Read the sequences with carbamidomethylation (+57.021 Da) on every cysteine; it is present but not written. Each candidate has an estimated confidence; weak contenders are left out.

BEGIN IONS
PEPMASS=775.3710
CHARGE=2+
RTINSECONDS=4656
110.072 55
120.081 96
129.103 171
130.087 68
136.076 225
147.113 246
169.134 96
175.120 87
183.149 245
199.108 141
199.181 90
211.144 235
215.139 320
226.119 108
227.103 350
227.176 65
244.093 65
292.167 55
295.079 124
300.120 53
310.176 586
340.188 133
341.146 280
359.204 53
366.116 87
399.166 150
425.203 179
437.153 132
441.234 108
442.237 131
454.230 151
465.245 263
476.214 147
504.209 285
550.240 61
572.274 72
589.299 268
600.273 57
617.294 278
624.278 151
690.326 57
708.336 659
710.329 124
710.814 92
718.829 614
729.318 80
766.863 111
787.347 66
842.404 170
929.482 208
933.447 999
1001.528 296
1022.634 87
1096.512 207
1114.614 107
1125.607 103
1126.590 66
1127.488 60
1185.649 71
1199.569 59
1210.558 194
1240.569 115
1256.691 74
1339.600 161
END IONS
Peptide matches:
1) LPENYPQPWDYK (99%)
Modifications: none
Calculated monoisotopic mass: 1548.7249 Da
Bonds covered: 9 of 11
From protein: NADH dehydrogenase [ubiquinone] 1 alpha subcomplex subunit 10, mitochondrial (WBGene00305188, A0A8R1Z3P3)
Position in protein: 39-50
Observed mass: 1548.727 Da
Order not fixed by the main ion series: P6-Q7, P8-W9
Annotated peaks:
y1 147.113
y2 310.176
y3 425.203
y5 708.336
y7 933.447
y8 1096.512
y9 1210.558
y10 1339.600
y11^2 718.829
b2 211.144
b3 340.188
b4 454.230
b5 617.294
b7 842.404
b10 1240.569
y1-H2O 129.103
y1-NH3 130.087
y2-H2O 292.167
y5-H2O 690.326
b5-NH3 600.273
a2 183.149
a5 589.299
parent-NH3^2 766.863
int PE-CO 199.108
int PQ 226.119
int PE 227.103
int EN 244.093
int PEN 341.146
int PWD 399.166
int PENY 504.209
int PQPWD 624.278
int PENYPQ 729.318
int PQPWDY 787.347
immonium Y 136.076

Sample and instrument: Species listed for the study: Caenorhabditis briggsae and Pristionchus pacificus. Recorded for this sample: material: whole animals (gravid adults); genotype: wild type; treatment: IgG control (rabbit IgG); time: adult; extract: immunoprecipitation. Digestion protease: trypsin. These are HCD spectra acquired on Q Exactive Plus.